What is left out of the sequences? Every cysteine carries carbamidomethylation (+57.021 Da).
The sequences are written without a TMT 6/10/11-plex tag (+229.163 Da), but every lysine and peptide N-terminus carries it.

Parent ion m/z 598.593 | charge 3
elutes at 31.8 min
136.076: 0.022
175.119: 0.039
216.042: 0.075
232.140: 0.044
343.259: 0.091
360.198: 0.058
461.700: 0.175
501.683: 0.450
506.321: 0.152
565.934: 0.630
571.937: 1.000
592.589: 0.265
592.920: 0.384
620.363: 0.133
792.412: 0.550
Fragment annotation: 175.119 (y1 +R); 232.140 (y2 +G); 360.198 (y3 +Q); 501.683 (y6++ +Y(+79.97)Y(+79.97)R); 343.259 (b1 +I); 506.321 (b2 +Y); 620.363 (b3 +N); 792.412 (b5 +GD); 565.934 (precursor-H3PO4+++); 592.589 (precursor-H2O+++); 592.920 (precursor-NH3+++); 136.076 (imm Y); 216.042 (imm Y(ph))
Interpretation: IYNGDY(+79.97)Y(+79.97)RQGR (confidence 99%)
Chemical formula: C70[13C]4H111N20[15N]O27P2; Intensity explained: 71%; Backbone bonds with an ion: 7 of 10; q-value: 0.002; Source protein: Tyrosine-protein kinase receptor UFO (AXL, P30530); Taxon: Homo sapiens; Neutral mass: 1792.757 Da; Residues whose order the peaks leave open: G4-D5, Y6-R8

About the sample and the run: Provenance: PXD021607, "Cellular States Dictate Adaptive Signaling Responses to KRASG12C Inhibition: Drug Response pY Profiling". The sample was sourced from Homo sapiens. Experimental condition: material: KRAS G12C lung cancer cell lines; genotype: KRAS G12C; extract: phosphotyrosine peptide enrichment (anti-pY-1000 and IMAC). Protein cleavage by trypsin. The instrument used was Q Exactive.